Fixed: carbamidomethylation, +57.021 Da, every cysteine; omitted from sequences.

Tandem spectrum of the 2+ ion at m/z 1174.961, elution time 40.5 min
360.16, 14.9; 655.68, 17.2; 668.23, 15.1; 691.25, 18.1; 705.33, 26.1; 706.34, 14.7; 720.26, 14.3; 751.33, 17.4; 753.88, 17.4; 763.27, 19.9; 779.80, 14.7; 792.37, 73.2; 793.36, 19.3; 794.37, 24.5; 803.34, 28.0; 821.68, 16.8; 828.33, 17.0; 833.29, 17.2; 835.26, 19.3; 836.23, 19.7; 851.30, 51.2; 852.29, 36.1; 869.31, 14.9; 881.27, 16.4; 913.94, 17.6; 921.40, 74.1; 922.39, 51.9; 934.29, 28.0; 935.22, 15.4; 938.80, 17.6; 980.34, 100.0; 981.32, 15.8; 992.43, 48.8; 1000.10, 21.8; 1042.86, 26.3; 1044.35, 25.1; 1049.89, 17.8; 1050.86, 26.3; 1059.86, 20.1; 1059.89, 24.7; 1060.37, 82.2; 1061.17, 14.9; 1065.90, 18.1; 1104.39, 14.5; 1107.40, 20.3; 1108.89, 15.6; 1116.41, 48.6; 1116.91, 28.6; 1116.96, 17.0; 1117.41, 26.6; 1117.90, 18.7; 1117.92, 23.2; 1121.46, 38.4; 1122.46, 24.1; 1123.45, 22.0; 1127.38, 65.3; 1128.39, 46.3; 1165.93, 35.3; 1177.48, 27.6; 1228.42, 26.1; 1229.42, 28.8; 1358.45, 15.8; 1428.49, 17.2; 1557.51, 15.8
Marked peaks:
m/z 705.33: y6
m/z 792.37: y7
m/z 921.40: y8
m/z 992.43: y9
m/z 1121.46: y10
m/z 720.26: b7
m/z 851.30: b8
m/z 980.34: b9
m/z 1127.38: b10
m/z 1228.42: b11
m/z 1428.49: b13
m/z 1557.51: b14
m/z 833.29: b8-H2O
m/z 1165.93: parent-H2O(2+)
m/z 706.34: y6+i
m/z 793.36: y7+i
m/z 852.29: b8+i
m/z 922.39: y8+i
m/z 981.32: b9+i
m/z 1122.46: y10+i
m/z 1128.39: b10+i
Best match: TGEGMDEMEFTEAESNMNDLV
Chance of being right: 90%
Next best: none close
Elemental formula: C94H145N23O41S3
Intensity explained: 46%
Residues whose order the peaks leave open: T1-E7, N16-V21

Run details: Source organism: Homo sapiens. Sample details: material: neural retina; clinical group: healthy (no visual impairment). Digestion was done with chymotrypsin. Measurements were performed with timsTOF Pro 2 as the instrument. The fragment scans are low resolution (about ±0.5 m/z).